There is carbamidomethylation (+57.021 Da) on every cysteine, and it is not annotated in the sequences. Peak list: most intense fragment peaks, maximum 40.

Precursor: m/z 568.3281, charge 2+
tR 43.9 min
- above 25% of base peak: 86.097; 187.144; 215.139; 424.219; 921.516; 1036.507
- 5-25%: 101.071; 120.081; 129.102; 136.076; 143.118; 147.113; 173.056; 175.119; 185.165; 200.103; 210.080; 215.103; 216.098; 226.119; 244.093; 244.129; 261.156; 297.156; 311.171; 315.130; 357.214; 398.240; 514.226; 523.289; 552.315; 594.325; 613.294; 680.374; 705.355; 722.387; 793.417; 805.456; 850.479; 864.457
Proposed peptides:
* TIAGLQTYLR: secure, 99%
Modified residues: none; Formula: C51H86N14O15; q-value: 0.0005
Explained peaks: imm L/I at 86.097 | imm Q at 101.071 | imm Y at 136.076 | y1 at 175.119 | a2 at 187.144 | b2 at 215.139 | y4 at 552.315 | y5 at 680.374 | y7 at 850.479 | y8 at 921.516

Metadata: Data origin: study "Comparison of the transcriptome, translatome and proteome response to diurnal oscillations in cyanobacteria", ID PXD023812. Taxonomy: Synechocystis sp. PCC 6803 substr. GT-I. Experimental condition: strain: PCC 6803 substrain GT-I; material: cells; medium: BG-11; setting: turbidostat photobioreactor, artificial day-night light regime, 7% CO2. The enzyme used for digestion was trypsin. Measured on Q Exactive HF (HCD).